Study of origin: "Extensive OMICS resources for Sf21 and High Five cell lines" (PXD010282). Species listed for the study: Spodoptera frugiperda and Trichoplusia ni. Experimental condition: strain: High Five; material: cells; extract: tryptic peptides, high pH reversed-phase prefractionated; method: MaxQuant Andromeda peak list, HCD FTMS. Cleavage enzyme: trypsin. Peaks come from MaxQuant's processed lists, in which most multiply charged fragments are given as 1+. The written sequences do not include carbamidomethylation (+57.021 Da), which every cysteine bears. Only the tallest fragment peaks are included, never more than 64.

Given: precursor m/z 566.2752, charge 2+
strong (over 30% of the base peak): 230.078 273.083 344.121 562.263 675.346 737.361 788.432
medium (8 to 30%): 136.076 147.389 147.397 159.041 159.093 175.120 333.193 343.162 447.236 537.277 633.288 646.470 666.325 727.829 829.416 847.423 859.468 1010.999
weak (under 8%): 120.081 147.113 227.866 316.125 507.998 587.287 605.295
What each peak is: 147.113: y1, 333.193: y2, 447.236: y3, 562.263: y4, 675.346: y5, 788.432: y6, 859.468: y7, 159.041: b1, 273.083: b2, 344.121: b3, 316.125: a3, 230.078: DN internal, 343.162: LDN internal, 159.093: W immonium
Match: (carb)-DNALLDNWK
Confidence: 0.90
Close rivals: none
Mods: carbamylation on the N-terminus | Calculated mass: 1130.5356 Da | Error: +0.2 ppm | Explained intensity: 63% | Species: Trichoplusia ni | Order taken from the database: none